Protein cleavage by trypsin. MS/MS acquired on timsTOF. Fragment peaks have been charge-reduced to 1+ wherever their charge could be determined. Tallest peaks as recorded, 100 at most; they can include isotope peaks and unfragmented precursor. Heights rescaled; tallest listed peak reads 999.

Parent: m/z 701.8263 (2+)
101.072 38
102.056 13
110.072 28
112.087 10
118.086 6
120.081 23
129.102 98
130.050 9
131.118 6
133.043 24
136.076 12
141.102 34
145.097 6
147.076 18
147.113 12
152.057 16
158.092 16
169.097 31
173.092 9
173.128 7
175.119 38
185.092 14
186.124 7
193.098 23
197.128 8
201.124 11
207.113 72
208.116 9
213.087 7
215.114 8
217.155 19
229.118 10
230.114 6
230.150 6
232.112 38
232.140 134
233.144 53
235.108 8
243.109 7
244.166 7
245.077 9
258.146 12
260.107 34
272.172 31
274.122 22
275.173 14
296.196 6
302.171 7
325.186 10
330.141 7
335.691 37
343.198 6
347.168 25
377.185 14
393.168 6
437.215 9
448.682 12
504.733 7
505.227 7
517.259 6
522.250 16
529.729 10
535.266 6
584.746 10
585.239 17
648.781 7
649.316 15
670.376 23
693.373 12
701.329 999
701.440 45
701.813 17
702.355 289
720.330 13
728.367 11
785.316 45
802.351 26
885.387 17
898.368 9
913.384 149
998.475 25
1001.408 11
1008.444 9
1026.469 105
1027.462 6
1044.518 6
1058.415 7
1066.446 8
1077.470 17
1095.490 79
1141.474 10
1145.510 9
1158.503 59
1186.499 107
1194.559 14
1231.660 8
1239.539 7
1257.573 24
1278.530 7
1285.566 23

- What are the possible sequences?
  {"KTC(+57.02)EEHQLC(+57.02)VV": "99%"}

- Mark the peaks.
  y1: 118.09
y2: 217.16
y3: 377.19
b2: 230.15
b6(2+): 393.17
b7: 913.38
b8: 1026.47
b9: 1186.50
b10: 1285.57
b7-17(2+): 448.68
b8-18(2+): 504.73
b8-17(2+): 505.23
b9-18(2+): 584.75
b9-17(2+): 585.24
a7: 885.39
a8: 998.48
a9: 1158.50
a10: 1257.57
imm(Q): 101.07
imm(E): 102.06
imm(H): 110.07
imm(C(cam)): 133.04